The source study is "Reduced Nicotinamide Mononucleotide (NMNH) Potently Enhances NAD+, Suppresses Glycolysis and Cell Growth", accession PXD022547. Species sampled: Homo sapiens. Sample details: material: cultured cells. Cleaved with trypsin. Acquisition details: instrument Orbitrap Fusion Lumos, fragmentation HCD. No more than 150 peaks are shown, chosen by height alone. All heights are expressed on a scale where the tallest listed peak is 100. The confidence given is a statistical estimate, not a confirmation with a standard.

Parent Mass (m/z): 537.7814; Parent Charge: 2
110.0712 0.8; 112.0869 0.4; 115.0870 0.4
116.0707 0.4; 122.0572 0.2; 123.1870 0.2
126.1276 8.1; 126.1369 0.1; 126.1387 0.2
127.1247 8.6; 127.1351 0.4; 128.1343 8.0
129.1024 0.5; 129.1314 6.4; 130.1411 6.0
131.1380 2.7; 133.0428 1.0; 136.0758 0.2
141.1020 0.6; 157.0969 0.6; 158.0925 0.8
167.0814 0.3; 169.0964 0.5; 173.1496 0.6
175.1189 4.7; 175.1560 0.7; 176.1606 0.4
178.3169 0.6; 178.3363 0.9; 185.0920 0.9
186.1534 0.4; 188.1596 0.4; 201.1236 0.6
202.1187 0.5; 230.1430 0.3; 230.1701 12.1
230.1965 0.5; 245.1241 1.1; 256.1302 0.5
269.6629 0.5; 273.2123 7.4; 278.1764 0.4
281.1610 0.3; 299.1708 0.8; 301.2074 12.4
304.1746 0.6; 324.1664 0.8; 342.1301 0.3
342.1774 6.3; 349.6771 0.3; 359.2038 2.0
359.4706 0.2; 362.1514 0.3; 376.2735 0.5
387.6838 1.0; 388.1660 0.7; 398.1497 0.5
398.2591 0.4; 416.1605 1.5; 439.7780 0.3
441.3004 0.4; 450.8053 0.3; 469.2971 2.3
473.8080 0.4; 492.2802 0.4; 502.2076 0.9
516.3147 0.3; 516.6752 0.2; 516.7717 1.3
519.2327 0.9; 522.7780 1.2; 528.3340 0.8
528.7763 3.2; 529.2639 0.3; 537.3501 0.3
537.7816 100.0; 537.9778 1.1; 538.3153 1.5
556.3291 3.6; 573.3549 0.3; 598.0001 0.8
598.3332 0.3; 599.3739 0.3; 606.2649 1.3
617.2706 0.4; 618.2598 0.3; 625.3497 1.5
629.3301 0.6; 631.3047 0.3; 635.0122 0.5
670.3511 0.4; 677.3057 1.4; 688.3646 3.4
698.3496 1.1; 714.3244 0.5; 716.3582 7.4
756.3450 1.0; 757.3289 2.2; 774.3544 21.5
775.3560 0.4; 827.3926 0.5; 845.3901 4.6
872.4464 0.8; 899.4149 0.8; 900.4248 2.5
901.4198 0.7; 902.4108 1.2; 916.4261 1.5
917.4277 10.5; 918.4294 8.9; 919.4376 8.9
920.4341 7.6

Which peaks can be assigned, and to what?
175.1189 is y(1), 359.2038 is y(3), 519.2327 is y(4), 606.2649 is y(5), 677.3057 is y(6), 774.3544 is y(7), 387.6838 is y(7)++, 301.2074 is b(1), 398.2591 is b(2), 469.2971 is b(3), 556.3291 is b(4), 716.3582 is b(5), 158.0925 is y(1)-NH3, 245.1241 is y(2)-NH3, 342.1774 is y(3)-NH3, 502.2076 is y(4)-NH3, 756.3450 is y(7)-H2O, 757.3289 is y(7)-NH3, 698.3496 is b(5)-H2O, 273.2123 is a(1), 441.3004 is a(3), 528.3340 is a(4), 688.3646 is a(5), 528.7763 is precursor-H2O++, 529.2639 is precursor-NH3++, 537.7816 is precursor++, 141.1020 is internal-PA-CO, 157.0969 is internal-PS-CO, 167.0814 is internal-PS-H2O, 169.0964 is internal-PA, 185.0920 is internal-PS, 256.1302 is internal-PAS, 416.1605 is internal-PASC[Carbamidomethyl], 112.0869 is immonium R-NH3, 133.0428 is immonium C(cam), 230.1701 is whole tag, 126.1276 is reporter ion, 126.1369 is reporter ion, 127.1247 is reporter ion, 127.1351 is reporter ion, 128.1343 is reporter ion, 129.1314 is reporter ion, 130.1411 is reporter ion, 131.1380 is reporter ion, 775.3560 is y(7) 13C

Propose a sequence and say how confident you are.
[TMT6plex]-APASC[Carbamidomethyl]PSR (very high)